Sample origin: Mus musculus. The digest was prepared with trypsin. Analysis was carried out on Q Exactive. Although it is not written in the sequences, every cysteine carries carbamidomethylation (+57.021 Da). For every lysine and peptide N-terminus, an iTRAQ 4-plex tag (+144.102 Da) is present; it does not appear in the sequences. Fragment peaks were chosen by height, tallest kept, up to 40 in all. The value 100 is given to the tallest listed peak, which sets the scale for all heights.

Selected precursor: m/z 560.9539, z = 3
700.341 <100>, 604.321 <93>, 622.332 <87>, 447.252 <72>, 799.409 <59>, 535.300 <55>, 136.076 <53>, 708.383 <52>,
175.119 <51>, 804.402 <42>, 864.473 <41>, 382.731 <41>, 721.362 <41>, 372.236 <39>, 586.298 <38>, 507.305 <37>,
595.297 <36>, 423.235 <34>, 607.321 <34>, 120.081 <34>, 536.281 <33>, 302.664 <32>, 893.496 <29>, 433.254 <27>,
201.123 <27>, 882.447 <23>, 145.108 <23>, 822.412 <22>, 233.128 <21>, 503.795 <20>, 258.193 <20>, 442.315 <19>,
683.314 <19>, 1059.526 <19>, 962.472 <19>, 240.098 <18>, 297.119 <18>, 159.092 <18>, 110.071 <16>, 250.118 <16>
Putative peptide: INYSPYVNYFTR
Estimated confidence: almost certain
Not ruled out: none
Calculated monoisotopic mass: 1679.8429 Da
Mass error: -1.8 ppm
Bond coverage: 10 of 11
Source protein: Probable C-mannosyltransferase DPY19L4 (Dpy19l4, A2AJQ3)
Precursor neutral mass: 1679.840 Da
Peaks accounted for:
700.341 <100> [y5], 604.321 <93> [b4-H2O], 622.332 <87> [b4], 447.252 <72> [unknown], 799.409 <59> [y6], 535.300 <55> [b3], 136.076 <53> [Y immonium], 708.383 <52> [unknown],
175.119 <51> [y1], 804.402 <42> [unknown], 864.473 <41> [unknown], 382.731 <41> [unknown], 721.362 <41> [unknown], 372.236 <39> [b2], 586.298 <38> [y4], 507.305 <37> [a3],
595.297 <36> [unknown], 423.235 <34> [y3], 607.321 <34> [unknown], 120.081 <34> [F immonium], 536.281 <33> [unknown], 302.664 <32> [unknown], 893.496 <29> [unknown], 433.254 <27> [unknown],
201.123 <27> [unknown], 882.447 <23> [b6], 145.108 <23> [cleaved tag], 822.412 <22> [unknown], 233.128 <21> [unknown], 503.795 <20> [unknown], 258.193 <20> [b1], 442.315 <19> [unknown],
683.314 <19> [y5-NH3], 1059.526 <19> [y8], 962.472 <19> [y7], 240.098 <18> [unknown], 297.119 <18> [unknown], 159.092 <18> [unknown], 110.071 <16> [unknown], 250.118 <16> [unknown]